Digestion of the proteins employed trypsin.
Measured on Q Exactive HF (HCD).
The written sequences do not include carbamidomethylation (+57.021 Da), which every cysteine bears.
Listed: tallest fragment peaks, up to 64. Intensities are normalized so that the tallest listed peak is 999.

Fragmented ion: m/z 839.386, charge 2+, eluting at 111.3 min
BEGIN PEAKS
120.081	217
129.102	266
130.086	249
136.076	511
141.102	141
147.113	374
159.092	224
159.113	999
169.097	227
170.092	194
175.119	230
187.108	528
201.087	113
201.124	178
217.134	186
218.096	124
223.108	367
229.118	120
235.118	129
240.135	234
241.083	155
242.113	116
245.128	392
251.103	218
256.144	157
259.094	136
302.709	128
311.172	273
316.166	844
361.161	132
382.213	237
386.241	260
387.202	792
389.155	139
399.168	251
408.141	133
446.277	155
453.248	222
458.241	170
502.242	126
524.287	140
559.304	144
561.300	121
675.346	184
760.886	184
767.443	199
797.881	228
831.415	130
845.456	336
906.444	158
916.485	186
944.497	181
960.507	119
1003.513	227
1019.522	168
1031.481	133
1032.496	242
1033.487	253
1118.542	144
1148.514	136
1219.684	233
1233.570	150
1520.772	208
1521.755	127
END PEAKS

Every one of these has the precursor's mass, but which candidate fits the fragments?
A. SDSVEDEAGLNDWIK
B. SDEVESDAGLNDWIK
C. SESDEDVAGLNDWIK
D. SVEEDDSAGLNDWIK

Answer: D

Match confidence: almost certain
Annotated peaks: 159.113 a2, 187.108 b2, 147.113 y1, 845.456 y7, 129.102 y1-H2O, 130.086 y1-NH3, 169.097 b2-H2O, 1003.513 y9, 159.092 imm(W), 916.485 y8, 675.346 y5, 446.277 y3, 1233.570 y11, 1118.542 y10, 561.300 y4
Further peaks fit a co-eluting peptide: YEDLDVLSNAPESVK [z=2] - 408.141 b3, 559.304 y5, 831.415 y8, 944.497 y9